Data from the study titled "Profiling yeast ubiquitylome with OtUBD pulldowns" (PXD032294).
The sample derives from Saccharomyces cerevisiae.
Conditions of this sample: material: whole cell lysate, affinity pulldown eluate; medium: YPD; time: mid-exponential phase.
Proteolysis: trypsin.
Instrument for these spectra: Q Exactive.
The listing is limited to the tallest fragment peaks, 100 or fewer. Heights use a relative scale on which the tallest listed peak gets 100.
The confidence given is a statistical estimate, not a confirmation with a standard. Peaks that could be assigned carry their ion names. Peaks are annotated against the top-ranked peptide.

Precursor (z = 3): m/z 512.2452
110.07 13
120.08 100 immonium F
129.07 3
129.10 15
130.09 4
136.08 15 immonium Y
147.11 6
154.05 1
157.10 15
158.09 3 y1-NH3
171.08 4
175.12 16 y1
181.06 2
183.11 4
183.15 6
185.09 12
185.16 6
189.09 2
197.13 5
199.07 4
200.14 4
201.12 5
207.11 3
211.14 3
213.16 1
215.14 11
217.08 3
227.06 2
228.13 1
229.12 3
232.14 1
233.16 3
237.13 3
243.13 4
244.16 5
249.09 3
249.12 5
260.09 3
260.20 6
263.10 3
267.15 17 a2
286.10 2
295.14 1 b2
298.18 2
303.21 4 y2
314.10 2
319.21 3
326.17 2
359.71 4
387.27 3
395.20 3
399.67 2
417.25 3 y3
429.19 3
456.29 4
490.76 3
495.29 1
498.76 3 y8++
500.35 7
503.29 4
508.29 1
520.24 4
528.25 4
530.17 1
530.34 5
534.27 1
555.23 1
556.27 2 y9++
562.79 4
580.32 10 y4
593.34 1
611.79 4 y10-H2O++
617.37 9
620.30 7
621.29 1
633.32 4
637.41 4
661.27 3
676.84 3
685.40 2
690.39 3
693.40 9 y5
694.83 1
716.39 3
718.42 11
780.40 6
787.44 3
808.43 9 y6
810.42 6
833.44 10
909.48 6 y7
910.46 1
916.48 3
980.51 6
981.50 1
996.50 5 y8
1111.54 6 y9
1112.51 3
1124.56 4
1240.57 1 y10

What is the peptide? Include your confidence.
FFEDSTDLYNKR
Assignment confidence: 99%

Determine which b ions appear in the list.
b2.